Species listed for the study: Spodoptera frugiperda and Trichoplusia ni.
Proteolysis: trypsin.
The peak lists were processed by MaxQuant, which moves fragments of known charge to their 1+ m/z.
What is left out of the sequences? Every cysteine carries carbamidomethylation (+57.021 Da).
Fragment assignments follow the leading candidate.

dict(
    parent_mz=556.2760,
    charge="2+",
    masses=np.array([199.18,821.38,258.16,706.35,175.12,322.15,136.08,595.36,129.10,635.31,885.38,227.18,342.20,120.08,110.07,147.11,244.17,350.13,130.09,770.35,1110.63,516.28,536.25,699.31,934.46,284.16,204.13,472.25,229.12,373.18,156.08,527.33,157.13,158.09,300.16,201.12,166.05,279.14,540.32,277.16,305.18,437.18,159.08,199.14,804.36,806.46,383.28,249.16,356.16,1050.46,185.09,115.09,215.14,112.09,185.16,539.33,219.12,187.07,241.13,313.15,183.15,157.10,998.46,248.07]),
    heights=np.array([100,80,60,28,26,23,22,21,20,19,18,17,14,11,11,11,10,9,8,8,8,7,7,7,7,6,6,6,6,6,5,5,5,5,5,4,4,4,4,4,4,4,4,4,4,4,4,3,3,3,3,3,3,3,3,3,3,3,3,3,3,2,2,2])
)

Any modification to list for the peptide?
Yes, list oxidation on M8.

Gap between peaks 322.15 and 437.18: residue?
The interval measures 115.03 and matches aspartate (D), residue mass 115.03.

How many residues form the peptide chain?
Its length is 9 residues.

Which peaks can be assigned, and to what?
175.12 is y1 +R; 322.15 is y2 +M(ox); 437.18 is y3 +D; 536.25 is y4 +V; 699.31 is y5 +Y; 770.35 is y6 +A; 885.38 is y7 +D; 998.46 is y8 +I; 227.18 is b2 +LI; 342.20 is b3 +D; 158.09 is y1-NH3; 258.16 is y2-CH4SO; 373.18 is y3-CH4SO; 472.25 is y4-CH4SO; 635.31 is y5-CH4SO; 706.35 is y6-CH4SO; 821.38 is y7-CH4SO; 934.46 is y8-CH4SO; 199.18 is a2; 300.16 is IDA internal; 350.13 is DAY internal; 112.09 is imm R-NH3; 136.08 is imm Y

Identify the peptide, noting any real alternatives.
LIDAYVDM(ox)R
Confidence: almost certain, 99%

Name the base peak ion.
That's a2 at m/z 199.18, in other words the first 2 residues (LI), charge 1+, minus CO.

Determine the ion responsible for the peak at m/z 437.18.
The peak at m/z 437.18 is assigned to y3, which represents the last 3 residues (DMR), charge 1+.

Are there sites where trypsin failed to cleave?
No site was missed.

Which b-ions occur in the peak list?
b2 and b3.